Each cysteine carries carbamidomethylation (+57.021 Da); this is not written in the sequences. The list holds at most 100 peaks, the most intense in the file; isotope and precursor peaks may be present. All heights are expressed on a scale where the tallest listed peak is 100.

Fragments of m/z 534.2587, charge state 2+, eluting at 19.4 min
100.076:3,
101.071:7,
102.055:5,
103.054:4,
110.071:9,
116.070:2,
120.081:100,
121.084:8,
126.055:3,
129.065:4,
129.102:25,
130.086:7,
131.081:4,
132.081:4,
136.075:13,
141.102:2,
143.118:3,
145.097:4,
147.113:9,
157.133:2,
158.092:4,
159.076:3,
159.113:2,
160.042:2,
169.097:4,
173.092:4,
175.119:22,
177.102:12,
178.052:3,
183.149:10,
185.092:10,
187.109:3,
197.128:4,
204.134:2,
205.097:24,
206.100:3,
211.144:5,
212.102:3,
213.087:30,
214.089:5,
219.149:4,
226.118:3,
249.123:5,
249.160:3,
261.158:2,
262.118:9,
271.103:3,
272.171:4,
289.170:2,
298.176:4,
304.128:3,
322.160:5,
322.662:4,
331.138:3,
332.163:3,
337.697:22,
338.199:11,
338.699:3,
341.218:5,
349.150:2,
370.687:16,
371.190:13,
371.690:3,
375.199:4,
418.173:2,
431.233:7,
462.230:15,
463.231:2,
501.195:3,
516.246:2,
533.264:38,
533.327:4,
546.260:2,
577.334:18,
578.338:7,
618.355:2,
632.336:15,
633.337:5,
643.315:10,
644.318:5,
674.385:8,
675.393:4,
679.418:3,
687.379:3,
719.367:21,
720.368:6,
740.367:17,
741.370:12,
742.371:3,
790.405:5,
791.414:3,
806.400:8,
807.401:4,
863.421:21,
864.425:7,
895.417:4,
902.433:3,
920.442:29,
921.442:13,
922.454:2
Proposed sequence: FGGSSVASAER (0.99)
Modified residues: none | Intensity explained: 45% | Bond coverage: 8 of 10 | Order not fixed by the main ion series: V6-A7, A9-E10
What each peak is: y1+ = 175.119; y3+ = 375.199; y4+ = 462.230; y6+ = 632.336; y7+ = 719.367; y8+ = 806.400; y9+ = 863.421; y10+ = 920.442; b2+ = 205.097; b3+ = 262.118; b4+ = 349.150; y1-NH3+ = 158.092; y5-NH3+ = 516.246; y10-H2O+ = 902.433; b4-H2O+ = 331.138; b5-H2O+ = 418.173; a2+ = 177.102; AS-CO internal = 131.081; AS internal = 159.076; SV-CO internal = 159.113; SV-H2O internal = 169.097; SV internal = 187.109; Imm-E = 102.055; Imm-F = 120.081; Imm-F isotope = 121.084; b2+ isotope = 206.100; y4+ isotope = 463.231; y6+ isotope = 633.337; y7+ isotope = 720.368; y8+ isotope = 807.401; y9+ isotope = 864.425; y10+ isotope = 921.442

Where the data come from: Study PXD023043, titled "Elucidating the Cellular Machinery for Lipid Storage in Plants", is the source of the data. Organism of origin: Nicotiana benthamiana. Conditions of this sample: material: leaf GFP affinity capture eluate; extract: GFP-Trap pull-down, in-gel trypsin digest. The proteins had been digested by trypsin. The data come from Q Exactive.